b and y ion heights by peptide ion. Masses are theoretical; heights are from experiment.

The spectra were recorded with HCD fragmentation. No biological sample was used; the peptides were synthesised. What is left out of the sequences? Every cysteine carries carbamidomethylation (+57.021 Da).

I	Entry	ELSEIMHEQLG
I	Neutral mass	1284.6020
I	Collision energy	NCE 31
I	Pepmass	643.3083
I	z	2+
> <p m="189.12" h="68"/> = y2
> <p m="243.13" h="58"/> = b2
> <p m="317.18" h="5"/> = y3
> <p m="330.17" h="20"/> = b3
> <p m="446.22" h="2"/> = y4
> <p m="459.21" h="12"/> = b4
> <p m="549.25" h="3"/> = b9^2+
> <p m="572.29" h="4"/> = b5
> <p m="583.28" h="51"/> = y5
> <p m="714.32" h="48"/> = y6
> <p m="827.41" h="43"/> = y7
> <p m="840.39" h="10"/> = b7
> <p m="956.45" h="21"/> = y8
> <p m="969.43" h="34"/> = b8
> <p m="1043.48" h="100"/> = y9
> <p m="1097.49" h="54"/> = b9
> <p m="1156.57" h="3"/> = y10

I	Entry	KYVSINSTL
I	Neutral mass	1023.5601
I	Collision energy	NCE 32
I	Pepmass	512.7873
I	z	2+
> <p m="132.10" h="100"/> = y1
> <p m="233.15" h="71"/> = y2
> <p m="292.17" h="14"/> = b2
> <p m="320.18" h="6"/> = y3
> <p m="353.20" h="6"/> = b6^2+
> <p m="391.23" h="63"/> = b3
> <p m="396.72" h="8"/> = b7^2+
> <p m="434.22" h="6"/> = y4
> <p m="478.27" h="43"/> = b4
> <p m="591.35" h="90"/> = b5
> <p m="705.39" h="56"/> = b6
> <p m="792.43" h="37"/> = b7
> <p m="893.47" h="30"/> = b8

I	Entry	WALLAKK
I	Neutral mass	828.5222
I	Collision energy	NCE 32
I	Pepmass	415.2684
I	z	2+
> <p m="147.11" h="36"/> = y1
> <p m="258.12" h="79"/> = b2
> <p m="275.21" h="51"/> = y2
> <p m="286.71" h="3"/> = y5^2+
> <p m="322.23" h="1"/> = y6^2+
> <p m="346.24" h="55"/> = y3
> <p m="371.21" h="17"/> = b3
> <p m="459.33" h="49"/> = y4
> <p m="484.29" h="1"/> = b4
> <p m="555.33" h="1"/> = b5
> <p m="572.41" h="99"/> = y5
> <p m="643.45" h="100"/> = y6

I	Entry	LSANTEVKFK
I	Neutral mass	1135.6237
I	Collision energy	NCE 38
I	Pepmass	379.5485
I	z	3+
> <p m="147.11" h="56"/> = y1
> <p m="201.12" h="24"/> = b2
> <p m="261.18" h="4"/> = y4^2+
> <p m="294.18" h="100"/> = y2
> <p m="376.22" h="7"/> = y6^2+
> <p m="422.28" h="53"/> = y3
> <p m="521.34" h="49"/> = y4
> <p m="650.39" h="24"/> = y5
> <p m="751.43" h="27"/> = y6
> <p m="865.48" h="17"/> = y7

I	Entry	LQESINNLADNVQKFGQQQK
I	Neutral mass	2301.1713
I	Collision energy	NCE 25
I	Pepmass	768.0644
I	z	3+
> <p m="147.11" h="1"/> = y1
> <p m="242.15" h="65"/> = b2
> <p m="275.17" h="2"/> = y2
> <p m="368.19" h="1"/> = y6^2+
> <p m="371.19" h="16"/> = b3
> <p m="403.23" h="1"/> = y3
> <p m="432.24" h="1"/> = y7^2+
> <p m="458.22" h="6"/> = b4
> <p m="496.27" h="1"/> = y8^2+
> <p m="531.29" h="1"/> = y4
> <p m="545.80" h="1"/> = y9^2+
> <p m="571.31" h="2"/> = b5
> <p m="588.31" h="6"/> = y5
> <p m="602.83" h="5"/> = y10^2+
> <p m="660.34" h="4"/> = y11^2+
> <p m="685.35" h="1"/> = b6
> <p m="695.86" h="13"/> = y12^2+
> <p m="735.38" h="6"/> = y6
> <p m="752.40" h="7"/> = y13^2+
> <p m="799.39" h="1"/> = b7
> <p m="809.42" h="11"/> = y14^2+
> <p m="857.94" h="3"/> = b15^2+
> <p m="863.47" h="3"/> = y7
> <p m="866.44" h="39"/> = y15^2+
> <p m="912.48" h="1"/> = b8
> <p m="922.98" h="16"/> = y16^2+
> <p m="966.50" h="40"/> = y17^2+
> <p m="983.52" h="1"/> = b9
> <p m="991.53" h="3"/> = y8
> <p m="1014.51" h="1"/> = b18^2+
> <p m="1031.02" h="100"/> = y18^2+
> <p m="1090.60" h="1"/> = y9
> <p m="1095.05" h="3"/> = y19^2+
> <p m="1204.64" h="2"/> = y10
> <p m="1319.67" h="1"/> = y11
> <p m="1390.71" h="2"/> = y12

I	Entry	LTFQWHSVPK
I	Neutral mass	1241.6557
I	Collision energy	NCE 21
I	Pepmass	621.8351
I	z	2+
> <p m="147.11" h="13"/> = y1
> <p m="215.14" h="18"/> = b2
> <p m="244.17" h="100"/> = y2
> <p m="343.23" h="6"/> = y3
> <p m="430.27" h="20"/> = y4
> <p m="514.77" h="73"/> = y8^2+
> <p m="565.29" h="35"/> = y9^2+
> <p m="567.32" h="16"/> = y5
> <p m="753.40" h="29"/> = y6
> <p m="813.40" h="15"/> = b6
> <p m="881.46" h="19"/> = y7
> <p m="900.44" h="13"/> = b7
> <p m="999.50" h="66"/> = b8
> <p m="1028.53" h="23"/> = y8

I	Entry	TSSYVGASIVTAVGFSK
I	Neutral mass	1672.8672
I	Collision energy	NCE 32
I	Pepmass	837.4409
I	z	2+
> <p m="147.11" h="2"/> = y1
> <p m="189.09" h="11"/> = b2
> <p m="234.14" h="10"/> = y2
> <p m="276.12" h="11"/> = b3
> <p m="381.21" h="6"/> = y3
> <p m="438.23" h="36"/> = y4
> <p m="439.18" h="12"/> = b4
> <p m="537.30" h="22"/> = y5
> <p m="538.25" h="5"/> = b5
> <p m="608.34" h="14"/> = y6
> <p m="709.39" h="26"/> = y7
> <p m="808.46" h="30"/> = y8
> <p m="921.54" h="15"/> = y9
> <p m="1008.57" h="36"/> = y10
> <p m="1079.61" h="15"/> = y11
> <p m="1136.63" h="100"/> = y12
> <p m="1235.70" h="29"/> = y13
> <p m="1398.76" h="4"/> = y14
> <p m="1485.79" h="2"/> = y15